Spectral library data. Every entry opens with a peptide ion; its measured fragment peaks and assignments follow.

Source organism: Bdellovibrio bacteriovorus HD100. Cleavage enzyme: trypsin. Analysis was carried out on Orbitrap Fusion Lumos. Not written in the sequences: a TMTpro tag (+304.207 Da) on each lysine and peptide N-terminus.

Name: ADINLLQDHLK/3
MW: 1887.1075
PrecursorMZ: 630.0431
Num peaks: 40
110.071 23 imm H
226.816 20
226.832 7
230.170 7
251.150 6 int. HL
253.093 7 int. DH
305.214 8 whole tag
351.235 26 y3++
359.706 10
376.251 16 b1
408.748 7 y4++
416.249 8
451.319 80 y1
464.267 8 y5-NH3++
475.318 9
491.278 42 b2
500.355 10
501.359 11
564.403 57 y2
580.282 6
604.362 31 b3
648.865 10
662.863 15 b9++
676.356 8
701.462 32 y3
718.404 100 b4
758.437 7
784.474 7
816.488 25 y4
831.488 54 b5
863.992 20
865.997 17
927.527 14 y5-NH3
944.564 35 b6
1057.632 9 y6
1097.650 19
1099.651 22
1101.658 37
1187.658 24 b8
1565.844 7
Reliability: confident

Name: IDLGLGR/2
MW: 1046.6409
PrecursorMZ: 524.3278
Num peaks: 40
158.092 5 y1-NH3
172.108 3
175.119 11 y1
215.113 8 y2-NH3
226.812 4
226.827 10
230.170 5
232.140 3 y2
286.139 3 int. DLG
305.214 3 whole tag
328.198 3 y3-NH3
345.224 2 y3
385.220 3 y4-NH3
390.304 4 a1
402.245 7 y4
418.298 6 b1
491.291 2
497.319 2
498.301 4 y5-NH3
515.329 100 y5
533.325 34 b2
613.329 3 y6-NH3
618.411 2 a3
630.355 6 y6
646.409 5 b3
703.430 24 b4
743.437 2
788.520 3 a5
816.515 9 b5
818.484 8
873.504 6
874.503 15
875.504 22
886.511 23
890.523 31
891.527 47
892.527 93
914.505 2
919.527 4
920.522 7
Reliability: probable
Other possibilities: IDIGIGR (unlikely); IDLGIGR (unlikely)